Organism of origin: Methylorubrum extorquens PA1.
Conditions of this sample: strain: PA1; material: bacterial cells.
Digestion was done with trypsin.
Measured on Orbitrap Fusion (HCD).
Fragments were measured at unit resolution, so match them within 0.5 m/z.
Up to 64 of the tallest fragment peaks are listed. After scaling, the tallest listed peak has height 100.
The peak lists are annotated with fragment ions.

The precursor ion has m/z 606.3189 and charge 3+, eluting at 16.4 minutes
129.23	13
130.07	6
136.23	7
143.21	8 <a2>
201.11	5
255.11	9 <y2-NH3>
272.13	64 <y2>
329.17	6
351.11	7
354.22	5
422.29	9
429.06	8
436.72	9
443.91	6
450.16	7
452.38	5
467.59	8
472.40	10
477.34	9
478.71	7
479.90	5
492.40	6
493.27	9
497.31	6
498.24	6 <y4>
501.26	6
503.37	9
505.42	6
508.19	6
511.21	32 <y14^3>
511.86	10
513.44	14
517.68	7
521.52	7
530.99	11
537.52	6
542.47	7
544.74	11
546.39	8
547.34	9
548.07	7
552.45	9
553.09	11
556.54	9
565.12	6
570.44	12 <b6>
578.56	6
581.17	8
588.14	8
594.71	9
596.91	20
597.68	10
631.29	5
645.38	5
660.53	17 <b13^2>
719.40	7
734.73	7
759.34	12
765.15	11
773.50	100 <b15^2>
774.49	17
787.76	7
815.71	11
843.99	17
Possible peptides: {"AVDAGRPRPAAQEPEPR": 0.85}
Chemical formula: C76H125N27O25 | Calculated monoisotopic mass: 1815.9340 Da | Error: +0.5 ppm | Cleavages seen: 4 of 16 | Source protein: MFS transporter (KEC54_17295, A0AAX3WB28) | Taxon: Methylorubrum extorquens | Measured neutral mass: 1815.935 Da | Order not fixed by the main ion series: A1-D3, A4-R6, P7-E13, P14-E15, P16-R17